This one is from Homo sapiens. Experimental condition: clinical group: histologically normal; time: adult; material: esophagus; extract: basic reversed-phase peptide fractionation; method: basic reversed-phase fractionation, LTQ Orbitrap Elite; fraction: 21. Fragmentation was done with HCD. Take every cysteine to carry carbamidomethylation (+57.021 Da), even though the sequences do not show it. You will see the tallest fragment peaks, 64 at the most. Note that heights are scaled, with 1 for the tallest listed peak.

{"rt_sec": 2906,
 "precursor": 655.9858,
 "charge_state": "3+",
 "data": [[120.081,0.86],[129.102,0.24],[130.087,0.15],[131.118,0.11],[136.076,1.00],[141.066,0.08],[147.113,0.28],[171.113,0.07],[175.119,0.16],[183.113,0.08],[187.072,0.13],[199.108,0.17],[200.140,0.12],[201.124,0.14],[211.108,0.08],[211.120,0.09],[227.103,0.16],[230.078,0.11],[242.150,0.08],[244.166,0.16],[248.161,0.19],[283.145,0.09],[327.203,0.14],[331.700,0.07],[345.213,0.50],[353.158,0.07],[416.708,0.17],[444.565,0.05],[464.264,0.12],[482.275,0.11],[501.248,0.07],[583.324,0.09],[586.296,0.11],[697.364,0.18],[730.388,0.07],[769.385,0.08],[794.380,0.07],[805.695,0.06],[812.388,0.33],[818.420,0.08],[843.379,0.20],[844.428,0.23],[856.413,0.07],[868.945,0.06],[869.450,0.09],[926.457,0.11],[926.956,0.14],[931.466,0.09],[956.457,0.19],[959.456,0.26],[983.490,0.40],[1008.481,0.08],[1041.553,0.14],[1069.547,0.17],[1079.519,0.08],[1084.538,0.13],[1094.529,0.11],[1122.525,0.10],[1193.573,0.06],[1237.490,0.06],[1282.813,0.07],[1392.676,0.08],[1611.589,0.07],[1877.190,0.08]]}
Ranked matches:
  (+43.01)-ADTVRPEFYFNTHPTK 0.99
PTMs: carbamylation on the N-terminus
Molecular formula: C89H128N24O27
Explained intensity: 65%
Cleavages seen: 13 of 15
Measured neutral mass: 1964.936 Da
Fragment annotation: 147.11: y1; 248.16: y2; 345.21: y3; 482.28: y4; 583.32: y5; 697.36: y6; 844.43: y7; 818.42: y13(2+); 868.95: y14(2+); 926.46: y15(2+); 230.08: b2; 586.30: b5; 812.39: b7; 959.46: b8; 1122.53: b9; 129.10: y1-H2O; 130.09: y1-NH3; 327.20: y3-H2O; 464.26: y4-H2O; 794.38: b7-H2O; 931.47: a8; 1094.53: a9; 171.11: int PT-CO; 183.11: int TV-H2O; 199.11: int PT; 201.12: int TV; 227.10: int PE; 353.16: int NTH; 120.08: Imm-F; 136.08: Imm-Y; 869.45: y14(2+) M+1; 926.96: y15(2+) M+1